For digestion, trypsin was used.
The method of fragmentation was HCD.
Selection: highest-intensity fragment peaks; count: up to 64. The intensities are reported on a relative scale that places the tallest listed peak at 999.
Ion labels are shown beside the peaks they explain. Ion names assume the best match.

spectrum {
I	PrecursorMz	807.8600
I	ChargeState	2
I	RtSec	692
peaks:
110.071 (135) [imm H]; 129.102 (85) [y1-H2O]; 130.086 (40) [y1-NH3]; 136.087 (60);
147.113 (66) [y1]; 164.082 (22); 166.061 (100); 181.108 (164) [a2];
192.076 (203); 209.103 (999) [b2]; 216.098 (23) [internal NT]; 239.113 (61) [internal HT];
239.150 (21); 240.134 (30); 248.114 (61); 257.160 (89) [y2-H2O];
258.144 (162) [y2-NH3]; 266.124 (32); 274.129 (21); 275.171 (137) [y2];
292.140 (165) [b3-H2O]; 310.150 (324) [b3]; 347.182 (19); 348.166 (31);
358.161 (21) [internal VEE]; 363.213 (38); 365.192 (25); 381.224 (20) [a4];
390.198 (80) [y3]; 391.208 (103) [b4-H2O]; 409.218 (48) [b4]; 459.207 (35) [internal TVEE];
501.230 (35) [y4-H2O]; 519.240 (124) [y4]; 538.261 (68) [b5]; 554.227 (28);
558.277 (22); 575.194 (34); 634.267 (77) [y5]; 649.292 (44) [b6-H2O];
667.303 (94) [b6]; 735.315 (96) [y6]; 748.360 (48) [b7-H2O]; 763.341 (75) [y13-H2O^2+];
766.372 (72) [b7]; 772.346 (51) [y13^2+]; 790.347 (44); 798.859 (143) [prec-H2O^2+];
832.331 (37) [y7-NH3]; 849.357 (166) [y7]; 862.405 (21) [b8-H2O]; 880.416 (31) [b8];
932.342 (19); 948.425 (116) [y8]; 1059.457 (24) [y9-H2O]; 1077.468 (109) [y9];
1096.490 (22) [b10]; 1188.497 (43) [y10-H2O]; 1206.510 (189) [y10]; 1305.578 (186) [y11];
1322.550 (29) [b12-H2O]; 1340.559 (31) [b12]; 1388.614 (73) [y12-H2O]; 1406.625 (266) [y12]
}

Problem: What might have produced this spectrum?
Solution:
  AHTVEEVNTDEDQK, 90%